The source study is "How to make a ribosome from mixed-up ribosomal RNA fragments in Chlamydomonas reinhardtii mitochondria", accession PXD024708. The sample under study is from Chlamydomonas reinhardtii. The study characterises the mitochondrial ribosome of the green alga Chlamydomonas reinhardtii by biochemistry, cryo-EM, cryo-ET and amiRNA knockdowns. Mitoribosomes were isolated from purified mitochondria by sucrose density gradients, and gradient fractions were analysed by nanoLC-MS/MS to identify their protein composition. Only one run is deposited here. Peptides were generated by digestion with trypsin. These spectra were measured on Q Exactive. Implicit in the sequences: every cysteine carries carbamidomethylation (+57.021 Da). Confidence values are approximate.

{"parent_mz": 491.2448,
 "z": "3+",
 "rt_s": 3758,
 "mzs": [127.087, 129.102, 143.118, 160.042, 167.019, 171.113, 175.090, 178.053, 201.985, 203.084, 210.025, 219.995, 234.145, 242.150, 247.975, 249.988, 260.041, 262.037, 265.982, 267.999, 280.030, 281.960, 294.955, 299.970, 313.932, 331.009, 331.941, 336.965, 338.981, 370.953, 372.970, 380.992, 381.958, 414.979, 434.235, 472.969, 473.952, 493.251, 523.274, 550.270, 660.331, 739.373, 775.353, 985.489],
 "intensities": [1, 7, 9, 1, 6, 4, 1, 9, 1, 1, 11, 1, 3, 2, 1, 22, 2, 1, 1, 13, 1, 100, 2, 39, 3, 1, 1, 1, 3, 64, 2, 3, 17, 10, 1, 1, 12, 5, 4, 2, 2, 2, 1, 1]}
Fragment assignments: {"y5": 523.27, "y6": 660.33, "y7": 775.35, "y9": 985.49, "y9²⁺": 493.25, "y10²⁺": 550.27, "b2": 171.11, "b3": 242.15, "a2": 143.12}
Peptide candidates:
#1 GIAMNPIDHPHGGR (0.90)
PTMs: none; Molecular formula: C62H98N22O18S; Theoretical neutral mass: 1470.7150 Da; Precursor error: -1.7 ppm; Intensity explained: 8%; Cleavages seen: 7 of 13; Source protein: Uncharacterized protein (CHLRE_07g348850v5, A0A2K3DL58); Organism: Chlamydomonas reinhardtii; Residues whose order the peaks leave open: G1-I2, P6-I7, P10-R14